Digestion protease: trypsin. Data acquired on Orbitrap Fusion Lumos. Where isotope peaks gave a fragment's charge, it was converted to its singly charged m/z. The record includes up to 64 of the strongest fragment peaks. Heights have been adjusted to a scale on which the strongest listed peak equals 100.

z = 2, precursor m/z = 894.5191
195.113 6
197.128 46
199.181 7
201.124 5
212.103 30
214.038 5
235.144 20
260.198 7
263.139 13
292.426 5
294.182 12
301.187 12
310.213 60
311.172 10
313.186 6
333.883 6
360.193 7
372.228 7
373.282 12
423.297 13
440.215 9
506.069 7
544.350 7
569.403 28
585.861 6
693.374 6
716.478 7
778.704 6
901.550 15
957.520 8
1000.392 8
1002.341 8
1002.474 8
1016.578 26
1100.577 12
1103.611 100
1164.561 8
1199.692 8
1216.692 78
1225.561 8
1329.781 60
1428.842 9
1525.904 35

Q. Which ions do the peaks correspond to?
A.
m/z 260.198: y2
m/z 373.282: y3
m/z 569.403: y5
m/z 716.478: y6
m/z 901.550: y8
m/z 1016.578: y9
m/z 1103.611: y10
m/z 1216.692: y11
m/z 1329.781: y12
m/z 1428.842: y13
m/z 1525.904: y14
m/z 263.139: b2
m/z 360.193: b3
m/z 235.144: a2
m/z 197.128: internal PV
m/z 201.124: internal LS
m/z 310.213: internal PVL
m/z 423.297: internal PVLL

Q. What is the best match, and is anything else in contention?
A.
1. VYPVLLSDANFPVLLK (very high, 99%)

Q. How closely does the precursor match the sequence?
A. The calculated m/z equals 894.5189; accordingly, the error equals +0.2 ppm.